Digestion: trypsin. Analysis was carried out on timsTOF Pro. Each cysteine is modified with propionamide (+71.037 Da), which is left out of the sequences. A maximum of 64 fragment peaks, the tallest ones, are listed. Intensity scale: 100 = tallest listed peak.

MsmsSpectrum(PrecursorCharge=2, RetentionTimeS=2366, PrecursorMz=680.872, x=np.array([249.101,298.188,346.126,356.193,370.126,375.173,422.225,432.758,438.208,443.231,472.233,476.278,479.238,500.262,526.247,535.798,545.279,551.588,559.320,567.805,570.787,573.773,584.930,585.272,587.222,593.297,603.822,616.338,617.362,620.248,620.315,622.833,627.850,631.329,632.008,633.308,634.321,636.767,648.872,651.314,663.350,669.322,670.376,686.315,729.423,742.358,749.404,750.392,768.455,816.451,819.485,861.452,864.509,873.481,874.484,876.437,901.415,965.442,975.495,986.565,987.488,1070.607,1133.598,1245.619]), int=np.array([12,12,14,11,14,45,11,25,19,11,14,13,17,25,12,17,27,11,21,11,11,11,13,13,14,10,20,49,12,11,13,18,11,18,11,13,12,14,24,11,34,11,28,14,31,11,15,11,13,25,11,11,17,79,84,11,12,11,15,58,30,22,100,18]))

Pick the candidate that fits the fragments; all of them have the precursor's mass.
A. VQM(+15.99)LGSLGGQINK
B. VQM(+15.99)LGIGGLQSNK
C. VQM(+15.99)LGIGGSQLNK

Option A, VQM(+15.99)LGSLGGQINK. Matched b and y fragment ions: 11 for A, 7 for B and 8 for C.

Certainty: confident
Assignments:
* 559.320 = y5
* 616.338 = y6
* 729.423 = y7
* 816.451 = y8
* 873.481 = y9
* 986.565 = y10
* 1133.598 = y11
* 631.329 = y12^2
* 375.173 = b3
* 545.279 = b5
* 987.488 = b10
* 356.193 = int(QIN)
* 874.484 = y9 13C